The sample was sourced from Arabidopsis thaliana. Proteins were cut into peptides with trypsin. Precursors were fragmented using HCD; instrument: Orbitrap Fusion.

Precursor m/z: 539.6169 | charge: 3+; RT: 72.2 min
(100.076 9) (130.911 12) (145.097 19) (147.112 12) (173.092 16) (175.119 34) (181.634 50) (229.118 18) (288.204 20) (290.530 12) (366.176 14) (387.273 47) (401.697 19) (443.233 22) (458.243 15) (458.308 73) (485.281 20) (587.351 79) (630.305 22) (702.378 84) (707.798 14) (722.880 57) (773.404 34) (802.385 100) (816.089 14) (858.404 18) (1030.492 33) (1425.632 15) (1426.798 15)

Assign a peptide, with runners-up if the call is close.
ATNRPFDLDEAVIR
Confidence in the match: near certain, 99%

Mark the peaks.
a2 at 145.097, b2 at 173.092, y1 at 175.119, DL internal at 229.118, y2 at 288.204, y3 at 387.273, b7 2+ at 401.697, b4 at 443.233, y4 at 458.308, y5 at 587.351, y6 at 702.378, y12 2+ at 722.880, y13 2+ at 773.404, b7 at 802.385, b9 at 1030.492

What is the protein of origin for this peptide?
(thale cress) hypothetical protein (AT9943_LOCUS4395, A0A7G2DZD1), residues 889 to 902; the same sequence is also encoded elsewhere (other genes: 18).